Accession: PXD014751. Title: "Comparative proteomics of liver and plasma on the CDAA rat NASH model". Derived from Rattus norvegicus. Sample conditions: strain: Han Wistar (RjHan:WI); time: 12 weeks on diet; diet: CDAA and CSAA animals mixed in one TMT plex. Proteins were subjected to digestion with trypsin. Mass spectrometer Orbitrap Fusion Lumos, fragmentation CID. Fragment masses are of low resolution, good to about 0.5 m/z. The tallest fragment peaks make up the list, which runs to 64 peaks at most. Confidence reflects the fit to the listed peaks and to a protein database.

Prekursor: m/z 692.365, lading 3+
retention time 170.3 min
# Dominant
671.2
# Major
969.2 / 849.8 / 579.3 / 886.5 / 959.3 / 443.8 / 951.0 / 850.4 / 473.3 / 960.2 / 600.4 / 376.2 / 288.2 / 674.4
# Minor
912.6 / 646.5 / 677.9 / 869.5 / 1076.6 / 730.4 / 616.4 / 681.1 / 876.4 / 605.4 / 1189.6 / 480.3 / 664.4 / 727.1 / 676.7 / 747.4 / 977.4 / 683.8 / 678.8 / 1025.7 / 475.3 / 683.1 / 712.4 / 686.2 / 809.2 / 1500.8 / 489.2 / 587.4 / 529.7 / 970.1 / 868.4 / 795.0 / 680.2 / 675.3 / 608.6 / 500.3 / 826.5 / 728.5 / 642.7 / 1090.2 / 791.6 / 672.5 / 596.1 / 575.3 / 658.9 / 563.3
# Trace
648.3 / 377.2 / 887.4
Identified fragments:
m/z 575.3: y4
m/z 288.2: y4^2
m/z 886.5: y7 +PVD
m/z 500.3: y8^2 +I
m/z 600.4: y10^2 +TV
m/z 730.4: y12^2 +ME
m/z 795.0: y13^2 +E
m/z 616.4: b4
m/z 747.4: b5 +M
m/z 876.4: b6 +E
m/z 977.4: b7 +T
m/z 1076.6: b8 +V
m/z 1189.6: b9 +I
m/z 1500.8: b12 +PVD
m/z 951.0: b15^2 +IMR
m/z 672.5: y5-H2O
m/z 868.4: y7-H2O
m/z 869.5: y7-NH3
m/z 850.4: y14-H2O^2
m/z 443.8: y11^3 or y7^2
m/z 887.4: y7 13C
Call: (+229.16)-GAEEMETVIPVDIMRR
Confidence in the match: near certain, 99%
Modified residues: a TMT 6/10/11-plex tag on the N-terminus
Molecular formula: C85[13C]4H152N23[15N]O28S2
Theoretical neutral mass: 2074.0754 Da
Matched intensity: 32%
Protein: Parkinson disease protein 7 homolog (Park7, O88767)
Protein positions: 13-28
Neutral mass: 2074.073 Da
Order taken from the database: G1-E3, P10-D12, I13-R15